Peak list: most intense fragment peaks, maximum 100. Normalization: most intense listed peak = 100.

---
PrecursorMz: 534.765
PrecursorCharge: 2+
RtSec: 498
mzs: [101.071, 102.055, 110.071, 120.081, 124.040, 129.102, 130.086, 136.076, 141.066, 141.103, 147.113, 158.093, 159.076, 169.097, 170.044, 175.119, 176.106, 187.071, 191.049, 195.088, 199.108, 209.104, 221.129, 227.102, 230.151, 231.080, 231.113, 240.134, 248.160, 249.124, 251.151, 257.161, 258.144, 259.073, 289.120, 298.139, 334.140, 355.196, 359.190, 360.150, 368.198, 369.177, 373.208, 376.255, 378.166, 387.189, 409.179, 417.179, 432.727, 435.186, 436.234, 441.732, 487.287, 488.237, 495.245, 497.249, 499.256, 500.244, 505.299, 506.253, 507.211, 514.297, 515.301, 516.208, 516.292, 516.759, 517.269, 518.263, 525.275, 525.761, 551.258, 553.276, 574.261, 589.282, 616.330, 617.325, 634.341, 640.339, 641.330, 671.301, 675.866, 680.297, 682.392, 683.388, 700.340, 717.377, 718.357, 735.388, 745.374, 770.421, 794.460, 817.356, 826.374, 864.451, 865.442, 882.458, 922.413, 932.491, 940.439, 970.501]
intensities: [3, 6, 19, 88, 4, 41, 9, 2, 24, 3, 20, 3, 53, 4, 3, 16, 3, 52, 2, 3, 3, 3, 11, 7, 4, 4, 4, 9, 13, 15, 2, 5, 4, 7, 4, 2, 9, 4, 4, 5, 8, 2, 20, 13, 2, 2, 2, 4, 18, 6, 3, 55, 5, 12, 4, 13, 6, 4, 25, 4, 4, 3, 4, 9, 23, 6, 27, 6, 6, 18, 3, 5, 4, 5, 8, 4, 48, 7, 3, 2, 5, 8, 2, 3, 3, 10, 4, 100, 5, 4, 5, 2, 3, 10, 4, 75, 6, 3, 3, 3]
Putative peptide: GEFTEEKTK (99%)
Modified residues: none
Molecular formula: C46H73N11O18
Calculated monoisotopic mass: 1067.5135 Da
Organism: Akkermansia muciniphila
Observed mass: 1067.515 Da
Order taken from the database: none
Peak identities: y1 147.113 | y2 248.160 | y3 376.255 | y4 505.299 | y5 634.341 | y6 735.388 | y6++ 368.198 | y7 882.458 | y7++ 441.732 | y8++ 506.253 | b2 187.071 | b3 334.140 | b4 435.186 | b8 922.413 | y1-H2O 129.102 | y1-NH3 130.086 | y2-H2O 230.151 | y4-H2O 487.287 | y5-H2O 616.330 | y6-H2O 717.377 | y6-NH3 718.357 | y6-H2O++ 359.190 | y7-H2O 864.451 | y7-H2O++ 432.727 | y8-H2O++ 497.249 | b4-H2O 417.179 | a2 159.076 | p-H2O++ 525.761 | internal FT-CO 221.129 | internal FT-H2O 231.113 | internal EK-H2O 240.134 | internal FT 249.124 | internal EK 258.144 | internal EEK-H2O 369.177 | internal EFT 378.166 | internal EEK 387.189 | internal TEEK 488.237 | internal EFTE 507.211 | immonium E 102.055 | immonium F 120.081
Probably co-isolated: CSAGHSAATHEDFNR (3+, m/z 534.90): y1 175.119 | b2 191.049 | y3 436.234 | y4 551.258 | y5 680.297 | y6 817.356

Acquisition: The sample derives from Akkermansia muciniphila ATCC BAA-835. Sample conditions: strain: MucT (ATCC BAA-835); material: cells; medium: basal medium; treatment: vehicle control; time: 12 h. Digestion of the proteins employed trypsin. Tandem mass spectra were obtained on Orbitrap Exploris 480 by means of HCD fragmentation.